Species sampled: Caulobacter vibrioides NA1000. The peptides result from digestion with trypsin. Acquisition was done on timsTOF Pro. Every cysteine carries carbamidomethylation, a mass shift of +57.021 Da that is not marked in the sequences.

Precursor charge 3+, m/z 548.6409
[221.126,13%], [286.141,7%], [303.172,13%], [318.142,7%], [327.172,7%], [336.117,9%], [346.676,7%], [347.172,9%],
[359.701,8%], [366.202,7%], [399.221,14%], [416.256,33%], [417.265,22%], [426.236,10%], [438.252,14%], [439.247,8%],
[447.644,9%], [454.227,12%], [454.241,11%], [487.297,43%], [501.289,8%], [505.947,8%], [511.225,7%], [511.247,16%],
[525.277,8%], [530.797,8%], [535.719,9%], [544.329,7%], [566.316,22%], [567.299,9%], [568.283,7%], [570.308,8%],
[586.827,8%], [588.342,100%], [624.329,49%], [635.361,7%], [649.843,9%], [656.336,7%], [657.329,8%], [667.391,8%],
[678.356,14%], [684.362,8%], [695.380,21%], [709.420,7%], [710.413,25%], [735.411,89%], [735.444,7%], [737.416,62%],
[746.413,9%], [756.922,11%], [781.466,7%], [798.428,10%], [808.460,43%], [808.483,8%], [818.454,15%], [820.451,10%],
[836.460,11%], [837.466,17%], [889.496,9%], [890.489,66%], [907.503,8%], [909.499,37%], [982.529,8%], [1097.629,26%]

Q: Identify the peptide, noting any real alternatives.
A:
1. IPVEQGLATFTALQR [99%]

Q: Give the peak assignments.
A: 303.172 y2 | 416.256 y3 | 487.297 y4 | 588.342 y5 | 735.411 y6 | 836.460 y7 | 907.503 y8 | 439.247 b4 | 624.329 b6 | 737.416 b7 | 808.460 b8 | 909.499 b9 | 359.701 y6-17^2 | 818.454 y7-18 | 889.496 y8-18 | 530.797 y10-17^2 | 756.922 y14-18^2 | 709.420 a7 | 454.227 int PVEQ | 511.247 int PVEQG

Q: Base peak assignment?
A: You are looking at y5 at m/z 588.342, which corresponds to the last 5 residues (TALQR), charge 1+.

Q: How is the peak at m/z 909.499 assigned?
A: The peak at m/z 909.499 comes from b9, that is, the first 9 residues (IPVEQGLAT), charge 1+.

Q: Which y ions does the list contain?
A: y2, y3, y4, y5, y6, y7 and y8.

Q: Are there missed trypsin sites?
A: The peptide contains none.